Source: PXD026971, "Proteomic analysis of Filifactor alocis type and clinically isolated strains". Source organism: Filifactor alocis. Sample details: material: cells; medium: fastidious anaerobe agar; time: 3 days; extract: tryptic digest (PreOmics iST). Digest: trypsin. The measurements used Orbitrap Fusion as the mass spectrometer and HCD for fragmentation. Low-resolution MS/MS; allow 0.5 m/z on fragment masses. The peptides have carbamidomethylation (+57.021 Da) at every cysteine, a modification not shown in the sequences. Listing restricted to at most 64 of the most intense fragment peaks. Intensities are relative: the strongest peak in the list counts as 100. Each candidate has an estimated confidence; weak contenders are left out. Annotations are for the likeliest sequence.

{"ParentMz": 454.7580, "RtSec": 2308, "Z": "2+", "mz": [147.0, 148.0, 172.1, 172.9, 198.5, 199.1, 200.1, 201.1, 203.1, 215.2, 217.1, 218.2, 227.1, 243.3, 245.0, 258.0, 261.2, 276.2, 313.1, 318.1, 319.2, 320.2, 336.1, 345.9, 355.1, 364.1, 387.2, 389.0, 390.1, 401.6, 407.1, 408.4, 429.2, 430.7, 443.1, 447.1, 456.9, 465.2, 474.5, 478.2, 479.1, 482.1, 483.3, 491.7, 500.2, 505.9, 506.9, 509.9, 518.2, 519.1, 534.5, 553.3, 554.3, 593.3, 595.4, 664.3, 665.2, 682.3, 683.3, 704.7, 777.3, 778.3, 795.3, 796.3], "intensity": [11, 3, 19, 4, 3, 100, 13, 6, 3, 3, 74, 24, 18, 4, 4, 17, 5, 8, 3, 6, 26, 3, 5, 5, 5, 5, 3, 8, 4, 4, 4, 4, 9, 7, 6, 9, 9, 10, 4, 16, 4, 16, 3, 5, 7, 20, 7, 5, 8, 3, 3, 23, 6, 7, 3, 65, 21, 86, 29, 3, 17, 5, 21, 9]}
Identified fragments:
y1 +K 147.0
y3 +TA 319.2
y4 +Y 482.1
y5 +A 553.3
y6 +E 682.3
y7 +I 795.3
b2 +LI 227.1
y4-NH3 465.2
y6-H2O 664.3
a2 199.1
y5 13C 554.3
y6 13C 683.3
y7 13C 796.3
ID: LIEAYTAK
Est. probability: 99%
Modifications: none | Elemental formula: C42H69N9O13 | Theoretical neutral mass: 907.5015 Da | Mass error: -0.0 ppm | Bonds covered: 6 of 7 | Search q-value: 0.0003 | Source protein: Glutaconyl-CoA decarboxylase subunit alpha (gcdA, D6GTN3) | Order not shown by the fragments: T6-A7